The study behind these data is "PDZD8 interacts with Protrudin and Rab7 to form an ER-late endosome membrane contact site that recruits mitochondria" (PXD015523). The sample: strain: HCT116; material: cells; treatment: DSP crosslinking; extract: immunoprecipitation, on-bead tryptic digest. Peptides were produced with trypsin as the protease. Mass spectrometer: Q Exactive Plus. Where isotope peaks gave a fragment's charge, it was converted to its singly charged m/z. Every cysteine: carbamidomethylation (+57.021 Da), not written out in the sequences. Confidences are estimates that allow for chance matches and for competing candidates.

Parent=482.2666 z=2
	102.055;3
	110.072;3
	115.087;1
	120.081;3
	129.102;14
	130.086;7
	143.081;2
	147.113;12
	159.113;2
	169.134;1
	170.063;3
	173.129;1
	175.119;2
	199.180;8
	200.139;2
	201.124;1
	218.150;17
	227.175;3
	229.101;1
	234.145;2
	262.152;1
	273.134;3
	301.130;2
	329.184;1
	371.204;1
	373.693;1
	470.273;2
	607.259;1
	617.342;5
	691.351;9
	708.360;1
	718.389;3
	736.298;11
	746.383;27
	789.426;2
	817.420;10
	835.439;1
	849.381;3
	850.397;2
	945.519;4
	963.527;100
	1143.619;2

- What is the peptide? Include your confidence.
  VRDVFEAK, very strong

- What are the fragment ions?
  E immonium at 102.055; F immonium at 120.081; y1-H2O at 129.102; y1-NH3 at 130.086; y1 at 147.113; y2-H2O at 200.139; y2-NH3 at 201.124; y2 at 218.150; y3-H2O at 329.184; b3 at 371.204; b6++ at 373.693; b4 at 470.273; b5 at 617.342; y6 at 708.360; a6 at 718.389; b6 at 746.383; a7 at 789.426; b7 at 817.420; precursor at 963.527

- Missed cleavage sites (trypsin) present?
  Missed cleavages: 1; C-terminal to R2.

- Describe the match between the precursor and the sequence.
  The m/z calculates to 482.2665, so the error is +0.1 ppm.

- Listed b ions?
  b3, b4, b5, b6 and b7.